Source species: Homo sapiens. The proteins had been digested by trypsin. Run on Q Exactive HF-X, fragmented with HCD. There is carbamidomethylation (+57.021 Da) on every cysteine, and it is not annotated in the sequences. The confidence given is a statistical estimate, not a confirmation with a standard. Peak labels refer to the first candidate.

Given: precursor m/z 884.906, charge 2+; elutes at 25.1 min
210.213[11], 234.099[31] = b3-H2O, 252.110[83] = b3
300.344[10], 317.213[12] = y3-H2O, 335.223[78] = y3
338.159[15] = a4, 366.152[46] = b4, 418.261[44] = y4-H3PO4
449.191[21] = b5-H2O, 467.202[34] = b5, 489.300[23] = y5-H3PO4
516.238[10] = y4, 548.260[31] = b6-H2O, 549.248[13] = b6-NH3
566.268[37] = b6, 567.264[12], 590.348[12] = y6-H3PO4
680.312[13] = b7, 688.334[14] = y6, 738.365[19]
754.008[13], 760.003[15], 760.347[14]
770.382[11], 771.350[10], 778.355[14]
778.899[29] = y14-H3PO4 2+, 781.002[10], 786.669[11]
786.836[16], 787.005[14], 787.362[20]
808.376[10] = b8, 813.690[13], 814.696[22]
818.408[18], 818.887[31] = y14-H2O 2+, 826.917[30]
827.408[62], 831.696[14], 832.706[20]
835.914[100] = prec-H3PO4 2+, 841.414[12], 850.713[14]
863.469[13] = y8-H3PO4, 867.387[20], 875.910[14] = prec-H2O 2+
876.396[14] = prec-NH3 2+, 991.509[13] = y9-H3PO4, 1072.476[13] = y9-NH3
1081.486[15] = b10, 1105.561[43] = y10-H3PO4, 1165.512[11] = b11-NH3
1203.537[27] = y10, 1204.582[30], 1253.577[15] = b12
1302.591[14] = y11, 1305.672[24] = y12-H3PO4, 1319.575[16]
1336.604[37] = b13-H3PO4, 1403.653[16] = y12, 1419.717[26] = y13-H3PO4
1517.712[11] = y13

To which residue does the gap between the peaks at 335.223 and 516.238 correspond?
The spacing comes out at 181.015. That corresponds to threonine (T) with phosphorylation, residue mass 181.014.

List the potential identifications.
GGHNTVNQCLTAT[Phospho]PSK[Label:2H(4)]
Conf.: 0.95

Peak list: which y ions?
y3, y4, y6, y10, y11, y12 and y13.

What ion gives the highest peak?
You are looking at prec-H3PO4 2+ at m/z 835.914, which corresponds to the whole peptide after loss of phosphoric acid.

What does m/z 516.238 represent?
The m/z 516.238 peak is y4, meaning the last 4 residues (TPSK), charge 1+.

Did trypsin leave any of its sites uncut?
There are none.